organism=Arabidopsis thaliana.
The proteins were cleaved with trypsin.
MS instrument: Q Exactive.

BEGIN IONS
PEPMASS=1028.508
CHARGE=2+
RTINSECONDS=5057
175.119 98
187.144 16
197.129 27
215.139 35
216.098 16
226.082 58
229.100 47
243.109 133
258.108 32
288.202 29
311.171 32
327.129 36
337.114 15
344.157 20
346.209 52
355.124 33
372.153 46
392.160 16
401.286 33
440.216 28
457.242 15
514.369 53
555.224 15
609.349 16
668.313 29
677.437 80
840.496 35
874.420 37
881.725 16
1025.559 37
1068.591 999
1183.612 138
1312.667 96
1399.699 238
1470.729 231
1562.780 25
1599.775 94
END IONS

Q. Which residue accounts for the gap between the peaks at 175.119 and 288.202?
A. The interval measures 113.083 and matches leucine or isoleucine (L/I), residue mass 113.084.

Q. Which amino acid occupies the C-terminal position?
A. Residue: arginine (R).

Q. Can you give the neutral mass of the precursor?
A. First m/z − 1.00728, then × 2: 2055.001 Da.

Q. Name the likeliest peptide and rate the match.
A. LTNQEASEDPMYYLLLR
Confidence in the match: 99%
Not ruled out: none found

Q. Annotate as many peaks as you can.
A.
175.119	y1
187.144	a2
197.129	b2-H2O
215.139	b2
216.098	TN internal
229.100	PM internal
243.109	NQ internal
258.108	QE internal
288.202	y2
311.171	b3-H2O
344.157	TNQ internal
372.153	NQE internal
401.286	y3
440.216	b4-NH3
457.242	b4
514.369	y4
555.224	PMYY internal
668.313	PMYYL internal
677.437	y5
840.496	y6
1068.591	y8
1183.612	y9
1312.667	y10
1399.699	y11
1470.729	y12
1599.775	y13

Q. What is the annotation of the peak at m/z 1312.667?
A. m/z 1312.667 = y10; the last 10 residues (EDPMYYLLLR), charge 1+.

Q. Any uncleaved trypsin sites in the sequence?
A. No site was missed.